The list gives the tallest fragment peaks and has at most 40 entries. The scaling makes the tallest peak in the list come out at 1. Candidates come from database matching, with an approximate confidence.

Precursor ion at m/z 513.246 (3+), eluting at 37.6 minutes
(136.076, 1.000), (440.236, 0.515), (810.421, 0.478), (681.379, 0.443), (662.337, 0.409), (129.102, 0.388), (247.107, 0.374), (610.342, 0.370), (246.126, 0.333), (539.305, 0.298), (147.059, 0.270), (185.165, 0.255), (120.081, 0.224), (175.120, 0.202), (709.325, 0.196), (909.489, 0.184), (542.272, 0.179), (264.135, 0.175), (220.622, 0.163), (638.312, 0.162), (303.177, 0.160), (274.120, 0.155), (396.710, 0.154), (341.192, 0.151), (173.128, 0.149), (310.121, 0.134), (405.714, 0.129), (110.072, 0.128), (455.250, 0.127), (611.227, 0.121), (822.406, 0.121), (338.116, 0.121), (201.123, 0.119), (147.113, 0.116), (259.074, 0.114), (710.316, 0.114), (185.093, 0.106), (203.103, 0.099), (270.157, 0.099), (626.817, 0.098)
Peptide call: QYYC(+71.04)VEAAVHQR (confidence 90%)
Modifications: propionamide on C4 | Chemical formula: C67H100N20O20S | Order not shown by the fragments: Q1-Y3
Peak identities:
(136.076, 1.000) = imm(Y), (440.236, 0.515) = y3, (810.421, 0.478) = y7, (681.379, 0.443) = y6, (662.337, 0.409) = ?, (129.102, 0.388) = ?, (247.107, 0.374) = ?, (610.342, 0.370) = y5, (246.126, 0.333) = ?, (539.305, 0.298) = y4, (147.059, 0.270) = ?, (185.165, 0.255) = ?, (120.081, 0.224) = ?, (175.120, 0.202) = y1, (709.325, 0.196) = ?, (909.489, 0.184) = y8, (542.272, 0.179) = y9^2, (264.135, 0.175) = a2, (220.622, 0.163) = y3^2, (638.312, 0.162) = ?, (303.177, 0.160) = y2, (274.120, 0.155) = b2-H2O, (396.710, 0.154) = y7-H2O^2, (341.192, 0.151) = y6^2, (173.128, 0.149) = ?, (310.121, 0.134) = internal YC(+71.04)-CO, (405.714, 0.129) = y7^2, (110.072, 0.128) = imm(H), (455.250, 0.127) = y8^2, (611.227, 0.121) = b4-H2O, (822.406, 0.121) = ?, (338.116, 0.121) = internal YC(+71.04), (201.123, 0.119) = ?, (147.113, 0.116) = ?, (259.074, 0.114) = ?, (710.316, 0.114) = ?, (185.093, 0.106) = ?, (203.103, 0.099) = ?, (270.157, 0.099) = y4^2, (626.817, 0.098) = ?

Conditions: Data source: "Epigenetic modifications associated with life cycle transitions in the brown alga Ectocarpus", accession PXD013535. Sample origin: Ectocarpus siliculosus. Sample details: strain: Ec32; material: histones from isolated nuclei; extract: acid-extracted histones, SDS-PAGE gel band, protease digest. Proteins were cut into peptides with trypsin. The fragmentation method was HCD, and the measurements were made on Q Exactive HF-X.